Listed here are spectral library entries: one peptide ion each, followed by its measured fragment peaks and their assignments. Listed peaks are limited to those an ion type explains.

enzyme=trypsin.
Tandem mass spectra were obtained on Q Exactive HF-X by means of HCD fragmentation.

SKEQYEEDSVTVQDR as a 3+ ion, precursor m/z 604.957
102.057,50 <immonium E>
136.078,83 <immonium Y>
173.131,121 <internal-VT-28>
175.122,141 <y1>
201.126,55 <internal-VT>
203.070,20 <internal-DS>
216.138,73 <b2>
259.144,20 <y4(2+)>
265.122,24 <internal-YE-28>
290.151,50 <y2>
293.117,53 <internal-YE>
309.668,44 <y5(2+)>
327.171,23 <b3-18>
345.183,25 <b3>
401.183,49 <y3-17>
418.210,327 <y3>
456.217,22 <b4-17>
473.244,42 <b4>
517.281,290 <y4>
537.189,22 <internal-YEED>
548.734,22 <b9(2+)>
601.302,25 <y5-17>
618.330,999 <y5>
636.308,39 <b5>
717.401,122 <y6>
765.352,48 <b6>
804.434,81 <y7>
894.391,35 <b7>
919.464,47 <y8>
1009.423,56 <b8>
1078.447,111 <b9-18>
1096.464,85 <b9>
1195.534,22 <b10>
Probability correct: 98%

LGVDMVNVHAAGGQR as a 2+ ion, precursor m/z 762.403
175.122,200 <y1>
385.213,266 <b4>
488.264,459 <y5>
504.777,106 <y10(2+)>
516.257,232 <b5>
559.304,500 <y6>
570.300,363 <y11(2+)>
627.813,251 <y12(2+)>
677.349,104 <y13(2+)>
696.364,999 <y7>
705.860,180 <y14(2+)>
753.396,122 <parent-18(2+)>
753.892,273 <parent-17(2+)>
795.432,317 <y8>
909.478,880 <y9>
965.501,129 <b9>
1008.547,418 <y10>
1036.537,103 <b10>
1139.587,148 <y11>
1254.619,165 <y12>
Probability correct: 99%

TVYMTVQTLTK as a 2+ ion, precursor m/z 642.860
101.073,138 <immonium Q>
104.055,155 <immonium M>
129.104,645 <y1-18>
136.078,306 <immonium Y>
147.115,143 <y1>
173.131,999 <a2>
201.126,588 <b2>
248.164,115 <y2>
633.844,171 <parent-18(2+)>
790.478,267 <y7>
921.519,152 <y8>
1084.581,332 <y9>
Probability correct: 99%